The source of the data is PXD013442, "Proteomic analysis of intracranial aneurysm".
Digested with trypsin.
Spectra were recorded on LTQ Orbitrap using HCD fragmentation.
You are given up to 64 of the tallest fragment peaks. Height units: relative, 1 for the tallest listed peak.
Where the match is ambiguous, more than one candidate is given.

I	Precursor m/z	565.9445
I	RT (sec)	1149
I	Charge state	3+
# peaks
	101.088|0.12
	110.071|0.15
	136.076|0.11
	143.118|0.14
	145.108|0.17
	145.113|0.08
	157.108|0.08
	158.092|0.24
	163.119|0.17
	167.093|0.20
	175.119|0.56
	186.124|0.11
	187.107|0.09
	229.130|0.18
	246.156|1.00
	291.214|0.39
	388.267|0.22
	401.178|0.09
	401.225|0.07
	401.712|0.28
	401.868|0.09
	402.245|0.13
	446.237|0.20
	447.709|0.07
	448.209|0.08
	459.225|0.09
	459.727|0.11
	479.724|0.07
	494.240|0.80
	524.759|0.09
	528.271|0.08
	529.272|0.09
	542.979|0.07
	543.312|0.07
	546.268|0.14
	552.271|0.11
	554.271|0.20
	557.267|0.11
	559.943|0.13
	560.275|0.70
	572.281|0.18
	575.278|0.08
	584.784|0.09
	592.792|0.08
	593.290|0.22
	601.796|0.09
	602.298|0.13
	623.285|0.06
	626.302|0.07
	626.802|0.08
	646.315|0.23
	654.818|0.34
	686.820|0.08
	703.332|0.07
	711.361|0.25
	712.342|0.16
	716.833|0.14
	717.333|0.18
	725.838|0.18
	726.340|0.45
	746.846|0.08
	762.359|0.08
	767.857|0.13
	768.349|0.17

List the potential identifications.
[iTRAQ4plex]-YADERDRAEAEAR, almost certain, 99%

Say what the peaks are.
175.119 [y1]; 246.156 [y2]; 446.237 [y4]; 575.278 [y5]; 646.315 [y6]; 401.712 [y7^2+]; 459.225 [y8^2+]; 601.796 [y10^2+]; 494.240 [b3]; 623.285 [b4]; 447.709 [b6^2+]; 725.838 [b11^2+]; 157.108 [y1-H2O]; 158.092 [y1-NH3]; 229.130 [y2-NH3]; 557.267 [y5-H2O]; 528.271 [y9-H2O^2+]; 592.792 [y10-H2O^2+]; 593.290 [y10-NH3^2+]; 762.359 [b5-NH3]; 552.271 [b8-H2O^2+]; 716.833 [b11-H2O^2+]; 559.943 [precursor-H2O^3+]; 401.178 [internal DER]; 136.076 [Y immonium]; 145.108 [tag ion]; 448.209 [b6^2+ isotope]; 602.298 [y10^2+ isotope]; 717.333 [b11-H2O^2+ isotope]

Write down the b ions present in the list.
b3, b4, b6 and b11.